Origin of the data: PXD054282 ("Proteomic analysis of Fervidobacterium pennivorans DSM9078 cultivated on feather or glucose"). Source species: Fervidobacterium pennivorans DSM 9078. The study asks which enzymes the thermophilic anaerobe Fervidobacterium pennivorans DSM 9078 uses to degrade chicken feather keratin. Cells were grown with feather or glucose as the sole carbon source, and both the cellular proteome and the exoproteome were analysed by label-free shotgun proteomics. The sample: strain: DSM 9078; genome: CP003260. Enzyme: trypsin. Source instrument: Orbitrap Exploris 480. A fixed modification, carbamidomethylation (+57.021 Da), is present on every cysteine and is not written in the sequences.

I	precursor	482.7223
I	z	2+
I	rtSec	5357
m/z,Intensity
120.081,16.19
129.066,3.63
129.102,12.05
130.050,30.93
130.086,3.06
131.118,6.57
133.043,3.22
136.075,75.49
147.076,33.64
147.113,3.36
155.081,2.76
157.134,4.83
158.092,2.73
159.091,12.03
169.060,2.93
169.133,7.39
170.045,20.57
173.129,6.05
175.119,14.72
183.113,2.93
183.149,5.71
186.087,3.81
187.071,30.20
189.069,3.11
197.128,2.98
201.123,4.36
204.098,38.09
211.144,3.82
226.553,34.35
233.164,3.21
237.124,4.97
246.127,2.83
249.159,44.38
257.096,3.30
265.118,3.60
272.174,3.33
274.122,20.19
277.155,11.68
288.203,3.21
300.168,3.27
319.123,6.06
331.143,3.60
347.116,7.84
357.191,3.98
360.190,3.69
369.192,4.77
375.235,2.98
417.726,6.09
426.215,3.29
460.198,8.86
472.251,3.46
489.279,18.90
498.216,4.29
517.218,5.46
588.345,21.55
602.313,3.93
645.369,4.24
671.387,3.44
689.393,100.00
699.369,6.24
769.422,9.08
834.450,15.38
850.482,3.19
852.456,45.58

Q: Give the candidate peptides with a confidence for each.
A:
#1 ICWLGMGQ (probable)

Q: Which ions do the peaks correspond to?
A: y1-H2O = 129.066; y1-NH3 = 130.050; C(cam) immonium = 133.043; y1 = 147.076; W immonium = 159.091; y2-H2O = 186.087; y2-NH3 = 187.071; y2 = 204.098; a2 = 246.127; b2 = 274.122; internal WLG = 357.191; b3 = 460.198